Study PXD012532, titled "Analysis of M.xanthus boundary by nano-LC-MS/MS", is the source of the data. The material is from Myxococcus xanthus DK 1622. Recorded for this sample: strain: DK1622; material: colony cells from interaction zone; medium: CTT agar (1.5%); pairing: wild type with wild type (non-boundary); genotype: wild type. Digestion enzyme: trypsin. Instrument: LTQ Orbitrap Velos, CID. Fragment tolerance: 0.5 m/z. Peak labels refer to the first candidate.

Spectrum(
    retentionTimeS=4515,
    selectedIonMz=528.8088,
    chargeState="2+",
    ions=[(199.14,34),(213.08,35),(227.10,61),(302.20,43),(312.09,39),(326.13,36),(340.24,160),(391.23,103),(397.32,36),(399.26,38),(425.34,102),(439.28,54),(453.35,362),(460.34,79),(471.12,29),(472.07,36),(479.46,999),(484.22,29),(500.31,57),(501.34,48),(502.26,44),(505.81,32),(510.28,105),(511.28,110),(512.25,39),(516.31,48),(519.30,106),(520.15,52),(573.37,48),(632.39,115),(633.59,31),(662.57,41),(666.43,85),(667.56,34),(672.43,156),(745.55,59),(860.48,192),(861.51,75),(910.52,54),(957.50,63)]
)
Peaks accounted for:
  312.09 b3
  391.23 y3
  397.32 a4
  425.34 b4
  479.46 y8^2
  510.28 a5
  519.30 y4
  632.39 y5
  633.59 y5 13C
  666.43 b6
  667.56 b6 13C
  860.48 y7
  861.51 y7 13C
  910.52 b8
  957.50 y8
Potential peptides:
  VPDLIQPFK, 99%
Theoretical neutral mass: 1055.6015 Da | Error: +1.4 ppm | Matched intensity: 55%